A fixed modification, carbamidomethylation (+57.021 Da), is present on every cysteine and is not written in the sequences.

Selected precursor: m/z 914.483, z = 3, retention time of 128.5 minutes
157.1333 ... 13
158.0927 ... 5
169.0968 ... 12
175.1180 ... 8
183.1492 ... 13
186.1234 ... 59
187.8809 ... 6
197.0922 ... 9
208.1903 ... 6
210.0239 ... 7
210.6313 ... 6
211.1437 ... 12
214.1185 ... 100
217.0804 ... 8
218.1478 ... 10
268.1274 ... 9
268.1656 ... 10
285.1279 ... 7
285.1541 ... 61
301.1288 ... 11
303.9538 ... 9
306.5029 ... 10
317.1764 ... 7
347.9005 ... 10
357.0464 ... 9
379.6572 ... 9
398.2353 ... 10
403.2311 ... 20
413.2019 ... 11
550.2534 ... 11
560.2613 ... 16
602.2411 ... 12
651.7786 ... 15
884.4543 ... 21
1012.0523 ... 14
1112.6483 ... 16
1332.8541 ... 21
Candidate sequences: {"NVAIVEPSEVHYYQPIWTLVGAGAK": "strong, 90%"}
Backbone bonds with an ion: 6 of 24
Precursor neutral mass: 2740.427 Da
Stretches of unproven order: N1-V2, V5-Q14, P15-V20, G21-G23, A24-K25
Peaks accounted for: PI-28 internal at 183.1492 | a2 at 186.1234 | b2-17 at 197.0922 | PI internal at 211.1437 | b2 at 214.1185 | SE internal at 217.0804 | y2 at 218.1478 | b3-17 at 268.1274 | b3 at 285.1541 | HY internal at 301.1288 | b4 at 398.2353 | y5 at 403.2311 | VEPS internal at 413.2019 | y11 at 1112.6483

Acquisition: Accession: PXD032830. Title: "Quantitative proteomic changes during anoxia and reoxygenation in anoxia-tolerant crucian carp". The study asks how the proteome of the anoxia-tolerant crucian carp responds to anoxia and reoxygenation. Brain, heart and liver from fish kept in normoxia, five days of anoxia, or five days of anoxia plus one day of reoxygenation (six fish per group) were analysed by label-free proteomics. Sample conditions: organism: Carassius carassius. The protein sample was treated with trypsin for digestion. Measured on Q Exactive.